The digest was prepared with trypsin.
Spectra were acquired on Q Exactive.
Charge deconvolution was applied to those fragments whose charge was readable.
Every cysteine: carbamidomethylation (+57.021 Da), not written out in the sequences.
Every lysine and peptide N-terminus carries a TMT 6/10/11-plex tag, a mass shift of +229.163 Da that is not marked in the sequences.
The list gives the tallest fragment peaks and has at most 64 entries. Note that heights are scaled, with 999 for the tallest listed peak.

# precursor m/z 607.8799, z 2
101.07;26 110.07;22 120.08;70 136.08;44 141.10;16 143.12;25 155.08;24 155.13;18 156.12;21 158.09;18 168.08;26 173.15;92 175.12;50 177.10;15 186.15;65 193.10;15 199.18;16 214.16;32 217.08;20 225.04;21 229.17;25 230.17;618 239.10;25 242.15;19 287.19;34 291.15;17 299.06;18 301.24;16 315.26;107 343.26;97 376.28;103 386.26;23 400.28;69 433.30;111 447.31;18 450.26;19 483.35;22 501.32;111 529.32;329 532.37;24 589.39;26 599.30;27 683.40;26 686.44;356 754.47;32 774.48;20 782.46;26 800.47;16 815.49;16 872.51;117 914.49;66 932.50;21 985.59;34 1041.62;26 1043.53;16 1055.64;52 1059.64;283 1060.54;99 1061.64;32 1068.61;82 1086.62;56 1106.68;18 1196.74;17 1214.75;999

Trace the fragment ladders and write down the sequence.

The precursor appears at m/z 607.8799 with charge 2+; its neutral mass is 1213.745 Da.

Series: y; read from: C-terminus; start: water plus a proton (19.018):
y1 376.28: +357.26 = K(+229.16)
y2 433.30: +57.02 = G
y3 532.37: +99.07 = V
y4 589.39: +57.02 = G
y5 686.44: +97.05 = P
y6 815.49: +129.05 = E
y7 872.51: +57.02 = G
Mass difference, last y ion to MH+: 342.24 = L/I with the terminal +229.16

With a proton (1.007) as the starting point, the b ladder from the N-terminus reads:
b1 343.26: +342.25 = L/I with the terminal +229.16
b2 400.28: +57.02 = G
b3 529.32: +129.04 = E
b5 683.40: +154.08 = possibly G + P
b6 782.46: +99.06 = V
Last b ion to whole peptide (MH+, less water): 414.28 = possibly G + K(+229.16)

The matching sequence is IGEPGVGK, which has a calculated mass of 1213.744 Da. The steps do not tell L from I, so the letters chosen there are not shown by the ladders.

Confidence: high, 99%
Identified fragments: whole tag 230.17; a1 315.26; b1 343.26; y1 376.28; b2 400.28; y2 433.30; a3 501.32; b3 529.32; y3 532.37; y4 589.39; b5 683.40; y5 686.44; a6 754.47; b6 782.46; y6 815.49; y7 872.51; precursor 1214.75